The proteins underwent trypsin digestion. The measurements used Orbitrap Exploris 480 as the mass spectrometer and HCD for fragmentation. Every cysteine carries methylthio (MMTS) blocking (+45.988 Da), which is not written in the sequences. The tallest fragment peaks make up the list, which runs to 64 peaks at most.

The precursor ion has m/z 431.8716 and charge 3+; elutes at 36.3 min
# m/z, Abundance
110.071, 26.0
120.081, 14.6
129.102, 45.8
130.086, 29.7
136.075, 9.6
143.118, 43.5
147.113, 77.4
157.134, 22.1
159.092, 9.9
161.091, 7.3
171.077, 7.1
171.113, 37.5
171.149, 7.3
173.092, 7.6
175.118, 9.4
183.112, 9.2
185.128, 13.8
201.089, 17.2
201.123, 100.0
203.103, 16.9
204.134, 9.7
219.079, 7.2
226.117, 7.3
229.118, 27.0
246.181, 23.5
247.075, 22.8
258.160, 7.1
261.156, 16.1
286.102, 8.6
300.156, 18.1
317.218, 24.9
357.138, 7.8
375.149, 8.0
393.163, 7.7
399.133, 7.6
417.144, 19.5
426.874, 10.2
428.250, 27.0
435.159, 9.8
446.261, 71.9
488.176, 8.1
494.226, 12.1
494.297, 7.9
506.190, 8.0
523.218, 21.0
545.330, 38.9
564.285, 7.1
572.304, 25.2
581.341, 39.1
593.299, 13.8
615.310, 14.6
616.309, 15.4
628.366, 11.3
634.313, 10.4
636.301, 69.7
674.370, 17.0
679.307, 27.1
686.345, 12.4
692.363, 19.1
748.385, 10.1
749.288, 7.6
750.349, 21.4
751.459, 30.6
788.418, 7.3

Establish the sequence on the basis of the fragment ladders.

The neutral mass of the precursor (m/z 431.8716, 3+) is 1292.593 Da.

y series, read from the C-terminus, starting from water plus a proton (19.018):
y1 147.113: +128.095 = K
y2 246.181: +99.068 = V
y3 317.218: +71.037 = A
y4 446.261: +129.043 = E
y5 545.330: +99.069 = V
y6 674.370: +129.040 = E
y7 788.418: +114.048 = N
MH+ minus the last y ion: 505.18 = an unread stretch

b-ion series, N-terminus onward, starting at 1.007 (a proton):
b2 247.075: +246.068 = possibly C(+45.99) + P, or D + M
b4 435.159: +188.084 = possibly S + T
b5 506.190: +71.031 = A

Result: (246.068 Da)(188.084 Da)ANEVEAVK, incomplete where a mass is shown.

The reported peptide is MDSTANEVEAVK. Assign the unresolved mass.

246.068 Da is MD, whose residues add up to 246.067.
188.084 Da is ST, whose residues add up to 188.080.
Total: 1292.592 Da calculated, 1292.593 Da from the precursor.

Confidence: 99%
Interpreted peaks: 147.113 y1; 446.261 y4; 129.102 y1-H2O; 545.330 y5; 130.086 y1-NH3; 428.250 y4-H2O; 317.218 y3; 246.181 y2; 247.075 b2; 417.144 b4-H2O; 300.156 int(VEA); 674.370 y6; 435.159 b4; 375.149 int(DSTA); 506.190 b5; 788.418 y7; 219.079 a2